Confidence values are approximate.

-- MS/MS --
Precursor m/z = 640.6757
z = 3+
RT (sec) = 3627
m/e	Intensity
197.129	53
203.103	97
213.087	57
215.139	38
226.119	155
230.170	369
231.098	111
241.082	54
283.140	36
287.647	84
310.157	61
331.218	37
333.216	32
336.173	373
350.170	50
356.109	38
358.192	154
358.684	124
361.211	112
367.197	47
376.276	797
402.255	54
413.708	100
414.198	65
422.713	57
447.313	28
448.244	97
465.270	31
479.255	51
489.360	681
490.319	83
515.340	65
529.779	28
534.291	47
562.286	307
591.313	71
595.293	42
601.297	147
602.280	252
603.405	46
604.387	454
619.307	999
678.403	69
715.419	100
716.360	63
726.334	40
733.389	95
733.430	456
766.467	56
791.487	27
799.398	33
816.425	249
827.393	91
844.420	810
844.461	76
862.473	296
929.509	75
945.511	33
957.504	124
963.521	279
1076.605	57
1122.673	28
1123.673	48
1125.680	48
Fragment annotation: 376.276 -> y1; 489.360 -> y2; 604.387 -> y3; 733.430 -> y4; 862.473 -> y5; 963.521 -> y6; 1076.605 -> y7; 361.211 -> b1; 448.244 -> b2; 562.286 -> b3; 619.307 -> b4; 716.360 -> b5; 844.420 -> b6; 957.504 -> b7; 715.419 -> y4-H2O; 844.461 -> y5-H2O; 945.511 -> y6-H2O; 601.297 -> b4-H2O; 602.280 -> b4-NH3; 827.393 -> b6-NH3; 333.216 -> a1; 534.291 -> a3; 591.313 -> a4; 816.425 -> a6; 929.509 -> a7; 197.129 -> int(LT-H2O); 203.103 -> int(TE-CO); 213.087 -> int(TE-H2O); 215.139 -> int(LT); 226.119 -> int(PQ); 231.098 -> int(TE); 283.140 -> int(GPQ); 230.170 -> tag ion
Leading candidate: (+229.16)-MSNGPQLTEEDLK(+229.16) (99%)
Protein match: SD26038p (Sat, Q8MRT7) | Protein's organism: Drosophila melanogaster
Likely also present: (+229.16)-TALYIGGK(+229.16) (2+), giving 402.255 -> b2; 490.319 -> y3; 515.340 -> b3; 603.405 -> y4; 678.403 -> b4; 766.467 -> y5; 791.487 -> b5

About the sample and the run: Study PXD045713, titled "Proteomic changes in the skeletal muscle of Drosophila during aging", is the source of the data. The sample was prepared from Drosophila melanogaster. Conditions of this sample: run type: fraction series; strain: w1118; material: thorax (skeletal muscle), male; mixed conditions: age 1 week and 8 weeks; fraction: 9. Protease for the digest: trypsin. Peptides were fragmented with HCD and the spectra were recorded on Orbitrap Fusion.